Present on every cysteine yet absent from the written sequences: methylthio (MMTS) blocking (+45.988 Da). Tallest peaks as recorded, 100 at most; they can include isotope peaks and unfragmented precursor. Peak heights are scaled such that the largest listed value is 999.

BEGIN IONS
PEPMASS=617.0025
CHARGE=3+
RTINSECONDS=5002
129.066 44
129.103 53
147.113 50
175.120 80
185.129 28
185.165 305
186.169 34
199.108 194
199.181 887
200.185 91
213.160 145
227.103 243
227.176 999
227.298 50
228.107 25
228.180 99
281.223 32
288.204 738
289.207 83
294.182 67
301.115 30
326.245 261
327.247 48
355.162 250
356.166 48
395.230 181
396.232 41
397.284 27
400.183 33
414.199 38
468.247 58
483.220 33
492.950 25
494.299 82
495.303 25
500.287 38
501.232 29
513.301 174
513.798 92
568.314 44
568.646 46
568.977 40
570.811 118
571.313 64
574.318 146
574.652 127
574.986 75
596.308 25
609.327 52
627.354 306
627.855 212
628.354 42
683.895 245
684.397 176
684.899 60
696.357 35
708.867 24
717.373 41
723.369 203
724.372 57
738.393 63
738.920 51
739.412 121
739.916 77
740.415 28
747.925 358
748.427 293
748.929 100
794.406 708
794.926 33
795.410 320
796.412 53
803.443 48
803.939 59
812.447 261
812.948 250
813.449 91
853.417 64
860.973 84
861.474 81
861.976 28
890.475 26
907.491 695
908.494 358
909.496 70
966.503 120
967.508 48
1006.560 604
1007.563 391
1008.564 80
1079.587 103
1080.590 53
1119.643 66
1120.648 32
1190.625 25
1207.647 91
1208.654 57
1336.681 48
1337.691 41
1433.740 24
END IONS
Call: GAPEQILDLANARPDLR [confident, 99%]
Formula: C79H133N25O26
Calculated mass: 1847.9854 Da
Intensity explained: 38%
Backbone bonds with an ion: 10 of 16
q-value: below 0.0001
Order not fixed by the main ion series: G1-A2, L9-R13, P14-D15
Peak labels: 129.066 = b2 | 175.120 = y1 | 288.204 = y2 | 289.207 = y2 M+1 | 355.162 = b4 | 356.166 = b4 M+1 | 414.199 = internal DLAN | 468.247 = internal PEQI | 483.220 = b5 | 500.287 = y4 | 513.301 = y9++ | 513.798 = y9++ M+1 | 568.314 = a6 | 570.811 = y10++ | 571.313 = y10++ M+1 | 574.318 = y15+++ | 574.652 = y15+++ M+1 | 574.986 = y15+++ M+2 | 596.308 = b6 | 627.354 = y11++ | 627.855 = y11++ M+1 | 628.354 = y11++ M+2 | 683.895 = y12++ | 684.397 = y12++ M+1 | 684.899 = y12++ M+2 | 696.357 = internal PEQILD | 738.920 = y13-H2O++ | 739.412 = y13-NH3++ | 739.916 = y13-NH3++ M+1 | 740.415 = y13-NH3++ M+2 | 747.925 = y13++ | 748.427 = y13++ M+1 | 748.929 = y13++ M+2 | 803.443 = y14-H2O++ | 803.939 = y14-NH3++ | 812.447 = y14++ | 812.948 = y14++ M+1 | 813.449 = y14++ M+2 | 860.973 = y15++ | 861.474 = y15++ M+1 | 861.976 = y15++ M+2

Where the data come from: The sample was taken from Arabidopsis thaliana. Proteins were proteolysed with trypsin. For these measurements the instrument was Orbitrap Exploris 480 and fragmentation was done by HCD.